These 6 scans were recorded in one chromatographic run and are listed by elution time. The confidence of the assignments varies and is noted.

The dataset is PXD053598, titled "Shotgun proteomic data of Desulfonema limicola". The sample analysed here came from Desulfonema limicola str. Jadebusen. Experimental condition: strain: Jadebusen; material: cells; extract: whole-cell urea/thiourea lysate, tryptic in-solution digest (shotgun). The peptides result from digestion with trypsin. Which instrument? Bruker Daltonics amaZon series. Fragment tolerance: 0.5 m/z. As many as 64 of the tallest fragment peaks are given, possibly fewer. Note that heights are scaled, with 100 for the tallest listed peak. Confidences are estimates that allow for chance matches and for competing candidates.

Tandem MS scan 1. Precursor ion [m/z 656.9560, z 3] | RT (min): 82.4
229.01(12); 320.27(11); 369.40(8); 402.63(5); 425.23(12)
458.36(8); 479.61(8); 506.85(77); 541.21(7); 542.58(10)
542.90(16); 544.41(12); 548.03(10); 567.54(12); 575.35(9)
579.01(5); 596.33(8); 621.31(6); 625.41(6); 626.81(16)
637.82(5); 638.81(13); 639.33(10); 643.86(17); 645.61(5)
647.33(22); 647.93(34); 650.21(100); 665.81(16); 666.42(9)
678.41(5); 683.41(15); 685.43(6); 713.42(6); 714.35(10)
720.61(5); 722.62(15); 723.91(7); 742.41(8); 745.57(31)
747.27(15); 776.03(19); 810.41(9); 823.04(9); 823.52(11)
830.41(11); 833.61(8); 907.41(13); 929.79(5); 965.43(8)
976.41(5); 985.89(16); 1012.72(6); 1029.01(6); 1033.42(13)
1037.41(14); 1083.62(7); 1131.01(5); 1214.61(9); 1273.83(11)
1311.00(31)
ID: C(+57.02)YTTIGC(+57.02)RPDEMGVGPR 85%
Molecular formula: C80H129N25O27S3
Monoisotopic mass: 1967.8652 Da
Precursor error: -9.6 ppm
From protein: 3-ketoacyl-CoA thiolase (Beta-ketothiolase) (Acetyl-CoA acyltransferase) (fadA, A0A975B5N8)
Precursor neutral mass: 1967.846 Da
Assignments:
229.01(12) "n/a"; 320.27(11) "n/a"; 369.40(8) "n/a"; 402.63(5) "n/a"; 425.23(12) "b3"
458.36(8) "n/a"; 479.61(8) "y9^2+"; 506.85(77) "b8^2+"; 541.21(7) "n/a"; 542.58(10) "n/a"
542.90(16) "n/a"; 544.41(12) "n/a"; 548.03(10) "n/a"; 567.54(12) "n/a"; 575.35(9) "n/a"
579.01(5) "n/a"; 596.33(8) "n/a"; 621.31(6) "b5-H2O"; 625.41(6) "n/a"; 626.81(16) "n/a"
637.82(5) "n/a"; 638.81(13) "n/a"; 639.33(10) "b5"; 643.86(17) "n/a"; 645.61(5) "n/a"
647.33(22) "n/a"; 647.93(34) "n/a"; 650.21(100) "n/a"; 665.81(16) "y12^2+"; 666.42(9) "n/a"
678.41(5) "b6-H2O"; 683.41(15) "n/a"; 685.43(6) "n/a"; 713.42(6) "y13-H2O^2+"; 714.35(10) "n/a"
720.61(5) "n/a"; 722.62(15) "y13^2+"; 723.91(7) "n/a"; 742.41(8) "n/a"; 745.57(31) "y7"
747.27(15) "n/a"; 776.03(19) "n/a"; 810.41(9) "n/a"; 823.04(9) "n/a"; 823.52(11) "y15^2+"
830.41(11) "n/a"; 833.61(8) "n/a"; 907.41(13) "n/a"; 929.79(5) "n/a"; 965.43(8) "n/a"
976.41(5) "n/a"; 985.89(16) "n/a"; 1012.72(6) "b8"; 1029.01(6) "n/a"; 1033.42(13) "n/a"
1037.41(14) "n/a"; 1083.62(7) "n/a"; 1131.01(5) "n/a"; 1214.61(9) "n/a"; 1273.83(11) "y11"
1311.00(31) "n/a"

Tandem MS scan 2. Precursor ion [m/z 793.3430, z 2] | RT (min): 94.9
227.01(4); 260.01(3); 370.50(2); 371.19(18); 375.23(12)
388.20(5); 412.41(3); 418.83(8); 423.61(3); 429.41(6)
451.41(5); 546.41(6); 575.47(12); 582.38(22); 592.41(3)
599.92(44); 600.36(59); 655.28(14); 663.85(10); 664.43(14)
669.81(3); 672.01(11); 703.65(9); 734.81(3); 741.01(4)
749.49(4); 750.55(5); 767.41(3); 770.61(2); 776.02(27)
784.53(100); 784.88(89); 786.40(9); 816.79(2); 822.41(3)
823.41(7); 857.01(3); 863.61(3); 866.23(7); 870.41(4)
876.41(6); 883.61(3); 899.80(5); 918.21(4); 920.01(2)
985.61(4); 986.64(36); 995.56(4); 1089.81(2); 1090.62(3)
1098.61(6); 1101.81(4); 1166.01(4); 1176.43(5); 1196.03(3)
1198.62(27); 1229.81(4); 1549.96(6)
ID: not identified
Precursor neutral mass: 1584.671 Da

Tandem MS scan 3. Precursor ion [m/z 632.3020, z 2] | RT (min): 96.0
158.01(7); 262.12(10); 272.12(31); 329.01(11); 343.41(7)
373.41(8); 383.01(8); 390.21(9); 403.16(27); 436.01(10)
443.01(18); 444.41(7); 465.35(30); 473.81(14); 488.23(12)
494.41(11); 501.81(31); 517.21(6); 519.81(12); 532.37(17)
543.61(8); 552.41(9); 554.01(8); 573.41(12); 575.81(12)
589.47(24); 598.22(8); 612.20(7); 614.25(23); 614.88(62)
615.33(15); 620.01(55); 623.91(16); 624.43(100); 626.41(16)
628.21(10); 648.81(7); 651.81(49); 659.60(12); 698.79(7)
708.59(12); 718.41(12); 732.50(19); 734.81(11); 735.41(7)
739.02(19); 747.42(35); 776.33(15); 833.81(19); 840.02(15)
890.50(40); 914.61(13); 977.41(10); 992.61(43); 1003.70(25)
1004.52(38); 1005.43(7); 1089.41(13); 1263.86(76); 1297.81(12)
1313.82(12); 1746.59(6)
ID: IFLNEDEMPR 95%
Molecular formula: C55H86N14O18S
Monoisotopic mass: 1262.5965 Da
Precursor error: -5.6 ppm
From protein: Tryptophan synthase beta chain (trpB1, A0A975B684)
Precursor neutral mass: 1262.589 Da
Assignments:
158.01(7) "y1-NH3"; 262.12(10) "n/a"; 272.12(31) "y2"; 329.01(11) "n/a"; 343.41(7) "n/a"
373.41(8) "n/a"; 383.01(8) "n/a"; 390.21(9) "n/a"; 403.16(27) "y3"; 436.01(10) "n/a"
443.01(18) "n/a"; 444.41(7) "n/a"; 465.35(30) "n/a"; 473.81(14) "n/a"; 488.23(12) "b4"
494.41(11) "n/a"; 501.81(31) "n/a"; 517.21(6) "n/a"; 519.81(12) "n/a"; 532.37(17) "y4"
543.61(8) "n/a"; 552.41(9) "n/a"; 554.01(8) "n/a"; 573.41(12) "n/a"; 575.81(12) "y9^2+"
589.47(24) "a5"; 598.22(8) "n/a"; 612.20(7) "n/a"; 614.25(23) "n/a"; 614.88(62) "n/a"
615.33(15) "n/a"; 620.01(55) "n/a"; 623.91(16) "n/a"; 624.43(100) "n/a"; 626.41(16) "n/a"
628.21(10) "n/a"; 648.81(7) "n/a"; 651.81(49) "n/a"; 659.60(12) "n/a"; 698.79(7) "n/a"
708.59(12) "n/a"; 718.41(12) "n/a"; 732.50(19) "b6"; 734.81(11) "n/a"; 735.41(7) "n/a"
739.02(19) "n/a"; 747.42(35) "n/a"; 776.33(15) "y6"; 833.81(19) "n/a"; 840.02(15) "n/a"
890.50(40) "y7"; 914.61(13) "n/a"; 977.41(10) "n/a"; 992.61(43) "b8"; 1003.70(25) "y8"
1004.52(38) "n/a"; 1005.43(7) "n/a"; 1089.41(13) "b9"; 1263.86(76) "n/a"; 1297.81(12) "n/a"
1313.82(12) "n/a"; 1746.59(6) "n/a"

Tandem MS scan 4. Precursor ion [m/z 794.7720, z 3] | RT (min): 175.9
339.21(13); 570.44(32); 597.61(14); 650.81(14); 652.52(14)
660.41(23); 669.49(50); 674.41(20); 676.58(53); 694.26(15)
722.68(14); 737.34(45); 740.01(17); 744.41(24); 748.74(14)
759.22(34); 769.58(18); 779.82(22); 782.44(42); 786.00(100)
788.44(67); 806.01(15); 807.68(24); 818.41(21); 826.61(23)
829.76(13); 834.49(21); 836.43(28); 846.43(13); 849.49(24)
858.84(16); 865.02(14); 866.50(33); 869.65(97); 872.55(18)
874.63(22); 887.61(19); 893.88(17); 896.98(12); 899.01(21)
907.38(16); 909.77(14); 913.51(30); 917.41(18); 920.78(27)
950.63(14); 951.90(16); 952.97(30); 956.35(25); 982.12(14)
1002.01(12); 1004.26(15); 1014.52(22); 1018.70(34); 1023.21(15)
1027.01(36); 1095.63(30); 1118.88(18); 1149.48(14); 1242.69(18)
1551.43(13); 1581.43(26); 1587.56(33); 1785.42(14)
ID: unassigned
Precursor neutral mass: 2381.294 Da

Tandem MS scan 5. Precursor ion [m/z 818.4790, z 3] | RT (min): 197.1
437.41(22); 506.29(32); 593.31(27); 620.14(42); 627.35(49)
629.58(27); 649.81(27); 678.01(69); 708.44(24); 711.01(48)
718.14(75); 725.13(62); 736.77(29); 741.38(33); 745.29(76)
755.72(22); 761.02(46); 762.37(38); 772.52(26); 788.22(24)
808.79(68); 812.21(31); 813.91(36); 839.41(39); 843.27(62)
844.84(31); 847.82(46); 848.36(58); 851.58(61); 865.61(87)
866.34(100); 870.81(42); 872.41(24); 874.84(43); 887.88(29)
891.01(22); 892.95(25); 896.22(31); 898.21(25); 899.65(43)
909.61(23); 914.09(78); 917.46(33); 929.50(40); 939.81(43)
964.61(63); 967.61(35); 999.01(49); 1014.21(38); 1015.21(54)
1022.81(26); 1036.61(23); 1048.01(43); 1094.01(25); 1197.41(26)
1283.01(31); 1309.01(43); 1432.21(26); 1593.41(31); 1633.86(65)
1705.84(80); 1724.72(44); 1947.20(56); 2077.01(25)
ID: not identified
Precursor neutral mass: 2452.415 Da

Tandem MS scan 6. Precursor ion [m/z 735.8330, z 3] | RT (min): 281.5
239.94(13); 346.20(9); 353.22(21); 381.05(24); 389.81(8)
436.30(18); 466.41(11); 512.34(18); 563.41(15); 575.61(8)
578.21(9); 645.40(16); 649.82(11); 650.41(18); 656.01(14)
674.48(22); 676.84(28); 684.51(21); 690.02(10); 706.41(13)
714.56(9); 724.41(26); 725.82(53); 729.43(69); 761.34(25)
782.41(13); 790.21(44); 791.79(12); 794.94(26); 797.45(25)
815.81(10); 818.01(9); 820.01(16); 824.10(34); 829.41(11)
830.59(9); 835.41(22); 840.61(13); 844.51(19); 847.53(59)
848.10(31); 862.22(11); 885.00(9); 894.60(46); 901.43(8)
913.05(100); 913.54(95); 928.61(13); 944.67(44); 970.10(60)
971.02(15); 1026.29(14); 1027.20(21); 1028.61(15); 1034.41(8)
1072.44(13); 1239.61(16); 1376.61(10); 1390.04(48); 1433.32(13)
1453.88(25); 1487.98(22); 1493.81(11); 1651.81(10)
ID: unassigned
Precursor neutral mass: 2204.477 Da